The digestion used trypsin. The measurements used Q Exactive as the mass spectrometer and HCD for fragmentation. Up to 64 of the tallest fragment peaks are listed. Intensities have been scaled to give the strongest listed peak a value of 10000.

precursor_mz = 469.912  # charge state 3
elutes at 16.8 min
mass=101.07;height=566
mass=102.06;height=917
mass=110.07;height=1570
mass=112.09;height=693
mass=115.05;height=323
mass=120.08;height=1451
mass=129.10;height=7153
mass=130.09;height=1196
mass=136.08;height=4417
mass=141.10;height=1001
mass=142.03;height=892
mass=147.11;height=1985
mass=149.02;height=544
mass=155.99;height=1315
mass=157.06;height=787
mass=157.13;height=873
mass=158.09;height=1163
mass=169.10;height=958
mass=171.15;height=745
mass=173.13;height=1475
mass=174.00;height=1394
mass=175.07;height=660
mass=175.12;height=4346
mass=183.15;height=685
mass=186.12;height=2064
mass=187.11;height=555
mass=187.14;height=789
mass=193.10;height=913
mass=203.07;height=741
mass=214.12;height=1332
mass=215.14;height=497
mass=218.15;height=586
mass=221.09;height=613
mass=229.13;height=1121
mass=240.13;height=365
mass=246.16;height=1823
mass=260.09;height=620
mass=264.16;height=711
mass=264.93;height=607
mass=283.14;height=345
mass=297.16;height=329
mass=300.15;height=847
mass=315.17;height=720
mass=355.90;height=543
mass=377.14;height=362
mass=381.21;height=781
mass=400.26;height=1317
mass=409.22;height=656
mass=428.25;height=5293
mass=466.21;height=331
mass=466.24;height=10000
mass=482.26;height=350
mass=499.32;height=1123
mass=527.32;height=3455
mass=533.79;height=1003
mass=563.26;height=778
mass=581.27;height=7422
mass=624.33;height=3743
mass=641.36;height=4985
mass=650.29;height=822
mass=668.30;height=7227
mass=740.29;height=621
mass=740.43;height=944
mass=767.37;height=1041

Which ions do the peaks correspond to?
m/z 175.12: y1
m/z 246.16: y2
m/z 409.22: y3
m/z 466.24: y4
m/z 581.27: y5
m/z 668.30: y6
m/z 767.37: y7
m/z 186.12: b2
m/z 315.17: b3
m/z 428.25: b4
m/z 527.32: b5
m/z 264.16: b5++
m/z 641.36: b6
m/z 740.43: b7
m/z 158.09: y1-NH3
m/z 229.13: y2-NH3
m/z 563.26: y5-H2O
m/z 650.29: y6-H2O
m/z 169.10: b2-NH3
m/z 297.16: b3-H2O
m/z 624.33: b6-NH3
m/z 400.26: a4
m/z 499.32: a5
m/z 175.07: SD-CO internal
m/z 187.11: VS internal
m/z 193.10: GY-CO internal
m/z 203.07: SD internal
m/z 214.12: VN internal
m/z 221.09: GY internal
m/z 260.09: SDG internal
m/z 300.15: GEI internal
m/z 102.06: imm(E)
m/z 112.09: imm(R-NH3)
m/z 136.08: imm(Y)

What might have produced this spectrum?
KGEIVNVSDGYAR, 99%

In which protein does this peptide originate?
Large ribosomal subunit protein bL9 (rplI, C7G9C8), residues 15 to 27.

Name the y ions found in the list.
y1, y2, y3, y4, y5, y6 and y7.

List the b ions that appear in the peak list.
b2, b3, b4, b5, b6 and b7.

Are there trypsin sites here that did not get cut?
The chain stayed uncut after K1, which makes 1.